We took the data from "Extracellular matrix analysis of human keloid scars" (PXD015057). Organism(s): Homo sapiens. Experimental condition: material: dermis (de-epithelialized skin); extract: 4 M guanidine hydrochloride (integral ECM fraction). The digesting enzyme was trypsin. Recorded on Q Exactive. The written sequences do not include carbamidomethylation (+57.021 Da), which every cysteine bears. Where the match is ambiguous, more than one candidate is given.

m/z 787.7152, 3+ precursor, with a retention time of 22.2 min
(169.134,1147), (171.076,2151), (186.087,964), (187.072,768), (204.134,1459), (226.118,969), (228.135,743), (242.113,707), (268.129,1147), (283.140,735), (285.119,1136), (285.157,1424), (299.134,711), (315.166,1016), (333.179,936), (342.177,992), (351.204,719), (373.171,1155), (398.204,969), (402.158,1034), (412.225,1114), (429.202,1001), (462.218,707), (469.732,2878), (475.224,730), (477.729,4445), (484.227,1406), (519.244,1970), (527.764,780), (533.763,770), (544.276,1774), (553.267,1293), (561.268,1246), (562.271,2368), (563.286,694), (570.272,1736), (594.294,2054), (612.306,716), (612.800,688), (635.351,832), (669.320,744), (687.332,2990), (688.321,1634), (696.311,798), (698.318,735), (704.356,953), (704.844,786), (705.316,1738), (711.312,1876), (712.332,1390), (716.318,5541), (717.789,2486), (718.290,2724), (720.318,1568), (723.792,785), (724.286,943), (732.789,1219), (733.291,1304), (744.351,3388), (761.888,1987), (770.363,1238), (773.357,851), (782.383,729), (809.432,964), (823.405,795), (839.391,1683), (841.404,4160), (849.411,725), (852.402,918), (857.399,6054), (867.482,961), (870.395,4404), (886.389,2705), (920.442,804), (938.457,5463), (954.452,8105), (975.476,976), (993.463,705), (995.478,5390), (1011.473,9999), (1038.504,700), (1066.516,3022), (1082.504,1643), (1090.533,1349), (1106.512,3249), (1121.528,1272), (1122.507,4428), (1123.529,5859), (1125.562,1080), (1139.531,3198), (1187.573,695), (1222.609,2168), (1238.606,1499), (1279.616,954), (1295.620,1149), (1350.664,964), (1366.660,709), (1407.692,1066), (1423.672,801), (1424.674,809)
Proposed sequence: GDTGAKGEPGPVGVQGPP(+15.99)GPAGEEGK
How sure: 0.75
Alternative assignments: nothing close
Neutral mass: 2360.124 Da
Fragment annotation:
mz,ion
171.076,internal P(+15.99)G
186.087,internal QG
187.072,internal GE
204.134,y2
226.118,internal GPA
228.135,internal VQ
268.129,internal GPP(+15.99)
283.140,internal QGP
285.157,internal GVQ
315.166,y3-H2O
333.179,y3
342.177,internal GVQG
351.204,internal PGPV
402.158,b5
429.202,y9^2+
462.218,y4
475.224,b11-H2O^2+
477.729,y10^2+
484.227,b11^2+
519.244,y5
533.763,b12^2+
553.267,b13-H2O^2+
561.268,y12-H2O^2+
562.271,b13^2+
570.272,y12^2+
669.320,y7-H2O
687.332,y7
688.321,a8
698.318,b8-H2O
704.356,b16^2+
716.318,b8
744.351,y8
823.405,y18^2+
839.391,y9-H2O
857.399,y9
870.395,b10
954.452,y10
993.463,y11-H2O
1011.473,y11
1066.516,b12
1106.512,b13-NH3
1121.528,y12-H2O
1122.507,y12-NH3
1123.529,b13
1139.531,y12
1222.609,b14
1238.606,y13
1295.620,y14
1350.664,b15
1407.692,b16